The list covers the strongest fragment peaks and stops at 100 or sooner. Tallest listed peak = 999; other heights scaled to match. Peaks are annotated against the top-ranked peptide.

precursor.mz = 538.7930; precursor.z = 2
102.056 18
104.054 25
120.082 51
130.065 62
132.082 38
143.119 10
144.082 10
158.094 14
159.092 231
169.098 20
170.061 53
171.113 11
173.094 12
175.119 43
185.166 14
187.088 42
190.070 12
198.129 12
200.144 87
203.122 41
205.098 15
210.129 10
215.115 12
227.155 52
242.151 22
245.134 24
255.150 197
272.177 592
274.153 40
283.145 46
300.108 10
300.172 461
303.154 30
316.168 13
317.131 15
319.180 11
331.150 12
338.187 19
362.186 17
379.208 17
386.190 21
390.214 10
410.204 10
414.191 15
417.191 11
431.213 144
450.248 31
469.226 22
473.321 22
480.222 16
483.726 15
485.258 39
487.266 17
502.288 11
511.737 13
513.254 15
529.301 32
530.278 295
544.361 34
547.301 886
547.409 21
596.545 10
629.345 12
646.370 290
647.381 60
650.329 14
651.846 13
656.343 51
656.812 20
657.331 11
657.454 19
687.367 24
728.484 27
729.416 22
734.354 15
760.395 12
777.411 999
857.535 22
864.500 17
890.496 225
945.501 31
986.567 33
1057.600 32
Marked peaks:
777.411	y7
547.301	y5
272.177	a2
300.172	b2
530.278	b4
646.370	y6
159.092	imm(W)
890.496	y8
431.213	b3
120.082	imm(F)
175.119	y1
274.153	y5^2+
450.248	y4
104.054	imm(M)
245.134	internal LM
169.098	internal PA
362.186	y3-17
379.208	y3
205.098	internal FG
158.094	y1-17
316.168	internal PAF
629.345	y6-17
215.115	y2-17
502.288	a4
Interpretation: WLMVPAFGR
Conf.: 0.99
Elemental formula: C52H77N13O10S | Calculated monoisotopic mass: 1075.5637 Da | Error: +7.2 ppm | Share of listed intensity explained: 74% | Cleavages seen: 7 of 8 | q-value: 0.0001 | Protein match: Indolepyruvate oxidoreductase subunit IorA (SAMN02745219_02830, A0A1M6KAT7) | Order taken from the database: F7-G8

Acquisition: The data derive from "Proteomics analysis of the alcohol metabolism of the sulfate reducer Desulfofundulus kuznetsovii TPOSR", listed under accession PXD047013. Sample source (organism): Desulfofundulus sp. TPOSR. The sample: strain: TPOSR (DSM 110707); genome: GCF_011393055.1; material: cells; treatment: lactate (20 mM) as electron donor; time: mid-exponential phase. Peptides were produced with trypsin as the protease. The mass spectrometer used was Orbitrap Exploris 480, with HCD as the fragmentation method.